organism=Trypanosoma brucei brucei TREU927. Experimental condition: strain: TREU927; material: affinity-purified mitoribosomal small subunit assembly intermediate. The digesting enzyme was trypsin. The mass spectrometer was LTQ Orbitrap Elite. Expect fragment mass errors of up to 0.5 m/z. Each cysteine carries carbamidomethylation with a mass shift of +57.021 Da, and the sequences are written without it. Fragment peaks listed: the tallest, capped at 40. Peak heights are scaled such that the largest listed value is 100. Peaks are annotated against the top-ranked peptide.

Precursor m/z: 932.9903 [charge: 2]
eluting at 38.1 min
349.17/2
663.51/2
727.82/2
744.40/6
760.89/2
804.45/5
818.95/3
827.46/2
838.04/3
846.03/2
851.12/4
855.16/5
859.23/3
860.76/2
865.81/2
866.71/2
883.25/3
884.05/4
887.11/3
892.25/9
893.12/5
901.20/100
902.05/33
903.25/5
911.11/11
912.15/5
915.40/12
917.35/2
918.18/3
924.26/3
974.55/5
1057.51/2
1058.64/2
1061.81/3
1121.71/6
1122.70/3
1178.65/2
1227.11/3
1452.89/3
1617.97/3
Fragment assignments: y3 +TTK (349.17) | y7 (744.40) | y10 +GLM(+15.99) (1061.81) | y15++ (855.16) | b6 (804.45) | b8 +GL (974.55) | b9 +M(+15.99) (1121.71) | b10 +G (1178.65) | b14 (1617.97) | a5 (663.51) | precursor-H2O++ (924.26) | b9 M+1 (1122.70)
Call: RLFCNIGLM(+15.99)GPQITTK
Probability: 90%
Chemical formula: C81H137N23O23S2; Monoisotopic mass: 1863.9699 Da; Error: -2.1 ppm; Cleavages seen: 7 of 15; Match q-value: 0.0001; Neutral mass: 1863.966 Da; Order not fixed by the main ion series: L2-I6, G7-L8, P11-I13, T15-K16